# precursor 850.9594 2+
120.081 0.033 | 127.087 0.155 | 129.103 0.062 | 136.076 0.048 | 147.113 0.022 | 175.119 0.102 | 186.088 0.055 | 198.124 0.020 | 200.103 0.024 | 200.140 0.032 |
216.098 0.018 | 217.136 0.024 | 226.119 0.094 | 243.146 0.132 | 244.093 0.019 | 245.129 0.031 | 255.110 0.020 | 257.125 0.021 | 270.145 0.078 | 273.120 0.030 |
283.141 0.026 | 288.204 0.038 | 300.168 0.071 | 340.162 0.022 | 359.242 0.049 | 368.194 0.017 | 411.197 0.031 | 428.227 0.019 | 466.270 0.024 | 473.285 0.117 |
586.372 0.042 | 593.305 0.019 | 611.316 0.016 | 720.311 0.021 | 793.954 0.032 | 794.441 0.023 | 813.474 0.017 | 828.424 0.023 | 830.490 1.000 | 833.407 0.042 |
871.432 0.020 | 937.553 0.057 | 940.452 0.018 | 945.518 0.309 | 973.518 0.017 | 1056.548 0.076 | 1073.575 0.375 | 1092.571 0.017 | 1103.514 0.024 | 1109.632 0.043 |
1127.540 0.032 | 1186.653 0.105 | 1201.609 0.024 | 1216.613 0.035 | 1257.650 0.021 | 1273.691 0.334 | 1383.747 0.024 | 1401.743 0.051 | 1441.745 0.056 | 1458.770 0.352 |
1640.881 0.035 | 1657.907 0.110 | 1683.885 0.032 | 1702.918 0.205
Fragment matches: 175.119 y1, 288.204 y2, 359.242 y3, 473.285 y4, 586.372 y5, 830.490 y7, 945.518 y8, 1073.575 y9, 1186.653 y10, 1273.691 y11, 1401.743 y12, 1458.770 y13, 243.146 b2, 300.168 b3, 428.227 b4, 871.432 b8, 1056.548 y9-NH3, 1383.747 y12-H2O, 1441.745 y13-NH3, 226.119 b2-NH3, 283.141 b3-NH3, 411.197 b4-NH3, 611.316 b6-NH3, 186.088 GQ internal, 216.098 QS internal, 217.136 PF-CO internal, 244.093 QD internal, 245.129 PF internal, 255.110 GQS-H2O internal, 273.120 GQS internal, 120.081 imm(F)
First choice: AK(carb)GQSLQDPFLNALR
P(correct): 90%
PTMs: carbamylation on K2; Precursor error: +2.2 ppm; Bond coverage: 12 of 14; Protein: RNA-binding protein Hfq (hfq, A0AA42R0J7); Location: 2-16; Species: Enterobacter cloacae; Neutral mass: 1699.904 Da; Order taken from the database: A1-K2, P9-F10

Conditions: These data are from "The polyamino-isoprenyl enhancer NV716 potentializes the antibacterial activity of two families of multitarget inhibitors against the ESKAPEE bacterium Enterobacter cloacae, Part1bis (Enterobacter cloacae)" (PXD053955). Biological source: Enterobacter cloacae. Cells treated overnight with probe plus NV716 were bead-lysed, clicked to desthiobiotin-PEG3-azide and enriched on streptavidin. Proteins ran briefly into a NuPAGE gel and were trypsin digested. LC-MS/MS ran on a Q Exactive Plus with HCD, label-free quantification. The sample: strain: ATCC 23355; material: cell lysate; extract: streptavidin enrichment of click-labelled proteins. Protein digestion was performed with trypsin. MS used: Q Exactive Plus. Fragment m/z values are singly charged equivalents where a charge could be assigned, and as recorded otherwise.